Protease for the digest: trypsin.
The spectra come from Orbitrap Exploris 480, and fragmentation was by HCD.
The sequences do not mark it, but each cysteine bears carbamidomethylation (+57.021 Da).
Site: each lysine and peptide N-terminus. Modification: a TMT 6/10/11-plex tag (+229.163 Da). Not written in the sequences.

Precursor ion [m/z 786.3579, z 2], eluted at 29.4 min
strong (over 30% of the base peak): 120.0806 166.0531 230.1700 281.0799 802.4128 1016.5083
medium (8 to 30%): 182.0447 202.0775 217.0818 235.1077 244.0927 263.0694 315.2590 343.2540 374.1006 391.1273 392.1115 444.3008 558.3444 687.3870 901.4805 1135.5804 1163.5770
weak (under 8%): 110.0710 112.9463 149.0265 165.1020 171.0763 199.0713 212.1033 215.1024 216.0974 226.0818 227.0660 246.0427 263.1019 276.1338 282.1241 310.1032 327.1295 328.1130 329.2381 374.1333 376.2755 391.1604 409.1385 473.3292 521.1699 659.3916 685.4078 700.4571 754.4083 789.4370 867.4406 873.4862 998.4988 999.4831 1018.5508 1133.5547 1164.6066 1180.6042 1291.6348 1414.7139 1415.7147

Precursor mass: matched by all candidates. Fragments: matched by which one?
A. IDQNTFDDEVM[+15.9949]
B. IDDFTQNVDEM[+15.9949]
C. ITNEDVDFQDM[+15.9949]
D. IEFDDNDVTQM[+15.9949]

Option: C; peptide: ITNEDVDFQDM[+15.9949]. The matched b and y ions number 2 for A, 2 for B, 12 for C and 2 for D.

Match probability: 99%
Interpreted peaks:
- y1, 166.0531
- y2, 281.0799
- y3, 409.1385
- b1, 343.2540
- b2, 444.3008
- b3, 558.3444
- b4, 687.3870
- b5, 802.4128
- b6, 901.4805
- b7, 1016.5083
- b8, 1163.5770
- b9, 1291.6348
- y2-CH4SO, 217.0818
- y2-H2O, 263.0694
- y3-H2O, 391.1273
- y3-NH3, 392.1115
- b7-H2O, 998.4988
- b7-NH3, 999.4831
- a1, 315.2590
- a4, 659.3916
- a6, 873.4862
- a8, 1135.5804
- DV internal, 215.1024
- TN internal, 216.0974
- NE-H2O internal, 226.0818
- DF-CO internal, 235.1077
- NE internal, 244.0927
- DF internal, 263.1019
- FQ internal, 276.1338
- DFQ internal, 391.1604
- immonium F, 120.0806
- cleaved tag, 230.1700